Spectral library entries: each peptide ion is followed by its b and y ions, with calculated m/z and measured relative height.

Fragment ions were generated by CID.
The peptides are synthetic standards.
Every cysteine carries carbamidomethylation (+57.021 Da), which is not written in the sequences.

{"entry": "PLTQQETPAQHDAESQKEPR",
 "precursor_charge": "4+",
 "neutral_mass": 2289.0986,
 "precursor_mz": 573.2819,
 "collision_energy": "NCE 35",
 "peakList": [[175.119,3,"y1+"],[211.144,9,"b2+"],[272.172,50,"y2+"],[312.192,6,"b3+"],[329.188,2,"y5++"],[372.704,22,"y6++"],[401.214,7,"y3+"],[437.225,2,"y7++"],[440.250,7,"b4+"],[442.213,2,"y11+++"],[465.892,2,"y12+++"],[472.743,12,"y8++"],[498.243,69,"y13+++"],[529.309,7,"y4+"],[530.257,13,"y9++"],[531.925,38,"y14+++"],[598.786,29,"y10++"],[616.307,2,"b11++"],[617.626,6,"y16+++"],[630.638,2,"b17+++"],[657.368,1,"y5+"],[660.312,5,"y17+++"],[662.816,17,"y11++"],[673.820,45,"b12++"],[693.995,46,"y18+++"],[697.352,20,"b6+"],[698.334,18,"y12++"],[731.689,4,"y19+++"],[744.400,2,"y6+"],[746.861,100,"y13++"],[773.860,14,"b14++"],[797.384,15,"y14++"],[798.399,19,"b7+"],[817.376,2,"b15++"],[861.906,8,"y15++"],[873.442,2,"y7+"],[881.406,3,"b16++"],[925.935,18,"y16++"],[944.480,2,"y8+"],[945.453,3,"b17++"],[966.489,2,"b9+"],[1094.548,1,"b10+"]]}

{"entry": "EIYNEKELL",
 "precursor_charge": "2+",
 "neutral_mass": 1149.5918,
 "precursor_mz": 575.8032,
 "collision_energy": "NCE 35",
 "peakList": [[243.134,3,"b2+"],[245.186,10,"y2+"],[374.229,4,"y3+"],[406.197,2,"b3+"],[453.714,10,"b7++"],[454.740,2,"y7++"],[502.324,25,"y4+"],[510.256,100,"b8++"],[511.282,10,"y8++"],[520.240,4,"b4+"],[631.366,3,"y5+"],[649.283,16,"b5+"],[777.378,9,"b6+"],[906.420,27,"b7+"],[908.472,4,"y7+"],[1019.504,23,"b8+"],[1021.556,6,"y8+"]]}

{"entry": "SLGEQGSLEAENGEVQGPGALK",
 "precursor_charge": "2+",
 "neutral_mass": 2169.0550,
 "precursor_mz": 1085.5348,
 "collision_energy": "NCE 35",
 "peakList": [[387.187,2,"b4+"],[388.255,1,"y4+"],[485.308,20,"y5+"],[515.246,8,"b5+"],[535.285,2,"y11++"],[542.330,67,"y6+"],[572.267,5,"b6+"],[599.807,5,"y12++"],[635.325,1,"y13++"],[659.299,5,"b7+"],[670.388,35,"y7+"],[699.847,2,"y14++"],[756.389,3,"y15++"],[769.457,49,"y8+"],[772.384,15,"b8+"],[799.905,2,"y16++"],[828.415,11,"y17++"],[892.445,20,"y18++"],[898.499,18,"y9+"],[901.426,26,"b9+"],[955.521,60,"y10+"],[956.966,21,"y19++"],[972.463,15,"b10+"],[985.477,35,"y20++"],[1042.019,16,"y21++"],[1069.564,66,"y11+"],[1101.506,7,"b11+"],[1198.606,59,"y12+"],[1215.549,12,"b12+"],[1269.643,100,"y13+"],[1272.570,7,"b13+"],[1398.686,79,"y14+"],[1401.613,21,"b14+"],[1500.681,19,"b15+"],[1511.770,27,"y15+"],[1598.802,13,"y16+"],[1628.740,30,"b16+"],[1655.823,31,"y17+"],[1685.761,11,"b17+"],[1783.882,4,"y18+"],[1910.873,10,"b20+"]]}

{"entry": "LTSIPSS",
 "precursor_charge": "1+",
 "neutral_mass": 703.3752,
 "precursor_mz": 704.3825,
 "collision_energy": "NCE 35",
 "peakList": [[215.139,2,"b2+"],[290.135,100,"y3+"],[302.171,2,"b3+"],[403.219,2,"y4+"],[415.255,20,"b4+"],[490.251,3,"y5+"],[512.308,2,"b5+"],[591.298,3,"y6+"],[599.340,4,"b6+"]]}

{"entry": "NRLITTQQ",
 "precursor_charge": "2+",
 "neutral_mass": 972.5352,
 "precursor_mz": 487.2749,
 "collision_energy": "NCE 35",
 "peakList": [[147.076,7,"y1+"],[271.151,7,"b2+"],[275.135,7,"y2+"],[376.183,14,"y3+"],[384.235,7,"b3+"],[414.240,4,"b7++"],[477.230,100,"y4+"],[497.319,96,"b4+"],[590.314,4,"y5+"],[598.367,18,"b5+"],[699.415,12,"b6+"],[703.398,9,"y6+"],[827.473,32,"b7+"]]}

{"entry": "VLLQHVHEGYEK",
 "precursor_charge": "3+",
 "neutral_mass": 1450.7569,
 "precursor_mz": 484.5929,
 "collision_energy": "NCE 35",
 "peakList": [[213.160,6,"b2+"],[381.674,1,"y6++"],[414.248,5,"b7++"],[499.738,4,"y8++"],[563.767,2,"y9++"],[620.309,100,"y10++"],[625.283,1,"y5+"],[653.333,3,"b11++"],[676.852,18,"y11++"],[762.342,1,"y6+"]]}

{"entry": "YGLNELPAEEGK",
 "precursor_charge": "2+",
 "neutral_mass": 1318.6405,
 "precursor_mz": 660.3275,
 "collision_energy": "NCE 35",
 "peakList": [[204.134,2,"y2+"],[221.092,4,"b2+"],[315.658,3,"y6++"],[333.177,5,"y3+"],[334.176,5,"b3+"],[448.219,7,"b4+"],[462.219,3,"y4+"],[533.257,6,"y5+"],[550.285,10,"y10++"],[577.262,14,"b5+"],[578.796,4,"y11++"],[630.309,100,"y6+"],[690.346,19,"b6+"],[743.393,55,"y7+"],[858.436,2,"b8+"],[872.436,22,"y8+"],[986.479,33,"y9+"],[987.478,19,"b9+"],[1099.563,5,"y10+"],[1116.521,5,"b10+"],[1156.584,4,"y11+"]]}

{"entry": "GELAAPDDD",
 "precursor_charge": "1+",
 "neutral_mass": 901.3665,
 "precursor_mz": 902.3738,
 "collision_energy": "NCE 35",
 "peakList": [[442.230,10,"b5+"],[461.151,100,"y4+"],[532.189,24,"y5+"],[603.226,8,"y6+"],[716.310,9,"y7+"],[769.336,9,"b8+"]]}

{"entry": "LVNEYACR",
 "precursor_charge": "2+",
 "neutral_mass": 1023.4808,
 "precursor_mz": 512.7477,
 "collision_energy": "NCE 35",
 "peakList": [[175.119,2,"y1+"],[213.160,20,"b2+"],[327.203,5,"b3+"],[335.150,8,"y2+"],[406.187,40,"y3+"],[456.245,18,"b4+"],[569.250,29,"y4+"],[619.309,7,"b5+"],[690.346,4,"b6+"],[698.293,13,"y5+"],[812.336,100,"y6+"],[850.376,2,"b7+"],[911.404,3,"y7+"]]}

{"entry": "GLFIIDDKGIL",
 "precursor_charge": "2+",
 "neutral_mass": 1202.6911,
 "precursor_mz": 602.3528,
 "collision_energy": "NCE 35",
 "peakList": [[245.186,2,"y2+"],[273.168,4,"y5++"],[318.181,17,"b3+"],[431.265,19,"b4+"],[443.766,2,"y8++"],[451.753,1,"b8++"],[480.263,12,"b9++"],[517.300,17,"y9++"],[536.805,52,"b10++"],[544.349,30,"b5+"],[545.329,39,"y5+"],[573.842,6,"y10++"],[659.376,7,"b6+"],[660.356,26,"y6+"],[773.440,49,"y7+"],[774.403,21,"b7+"],[886.524,16,"y8+"],[902.498,4,"b8+"],[959.520,49,"b9+"],[1033.593,5,"y9+"],[1072.604,100,"b10+"]]}

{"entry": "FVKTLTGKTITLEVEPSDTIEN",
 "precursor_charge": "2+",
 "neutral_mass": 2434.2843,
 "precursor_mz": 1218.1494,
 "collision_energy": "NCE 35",
 "peakList": [[476.235,3,"y4+"],[589.371,3,"b5+"],[690.419,5,"b6+"],[747.440,2,"b7+"],[775.347,57,"y7+"],[830.980,3,"b15++"],[875.535,9,"b8+"],[904.389,18,"y8+"],[923.022,2,"b17++"],[976.583,4,"b9+"],[980.536,11,"b18++"],[1003.458,8,"y9+"],[1031.059,8,"b19++"],[1087.601,21,"b20++"],[1089.667,29,"b10+"],[1095.081,9,"y20++"],[1132.500,15,"y10+"],[1144.615,1,"y21++"],[1152.123,33,"b21++"],[1190.714,14,"b11+"],[1245.584,4,"y11+"],[1303.798,52,"b12+"],[1346.632,10,"y12+"],[1432.841,25,"b13+"],[1459.716,2,"y13+"],[1531.909,55,"b14+"],[1560.764,2,"y14+"],[1660.952,100,"b15+"],[1688.859,1,"y15+"],[1745.880,5,"y16+"],[1758.005,1,"b16+"],[1845.037,1,"b17+"],[1846.928,4,"y17+"],[1960.012,7,"y18+"]]}

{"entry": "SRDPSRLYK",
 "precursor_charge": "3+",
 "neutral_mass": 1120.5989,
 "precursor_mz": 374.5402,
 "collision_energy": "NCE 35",
 "peakList": [[147.113,2,"y1+"],[310.176,1,"y2+"],[350.180,2,"b6++"],[359.167,74,"b3+"],[382.227,100,"y6++"],[406.722,2,"b7++"],[488.254,19,"b8++"],[666.393,2,"y5+"]]}

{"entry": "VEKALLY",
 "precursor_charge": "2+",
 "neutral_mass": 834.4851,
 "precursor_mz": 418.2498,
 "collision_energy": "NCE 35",
 "peakList": [[182.081,62,"y1+"],[229.118,27,"b2+"],[295.165,19,"y2+"],[327.713,9,"b6++"],[357.213,2,"b3+"],[408.249,4,"y3+"],[428.250,2,"b4+"],[479.286,2,"y4+"],[541.334,16,"b5+"],[607.381,69,"y5+"],[654.419,100,"b6+"],[736.424,20,"y6+"]]}

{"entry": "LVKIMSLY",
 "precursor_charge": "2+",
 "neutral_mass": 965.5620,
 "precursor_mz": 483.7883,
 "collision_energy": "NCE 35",
 "peakList": [[182.081,44,"y1+"],[213.160,27,"b2+"],[295.165,8,"y2+"],[341.255,4,"b3+"],[382.197,17,"y3+"],[393.251,13,"b7++"],[427.246,6,"y7++"],[454.339,7,"b4+"],[513.238,5,"y4+"],[585.379,31,"b5+"],[626.322,12,"y5+"],[672.411,8,"b6+"],[754.417,100,"y6+"],[785.495,76,"b7+"],[853.485,4,"y7+"]]}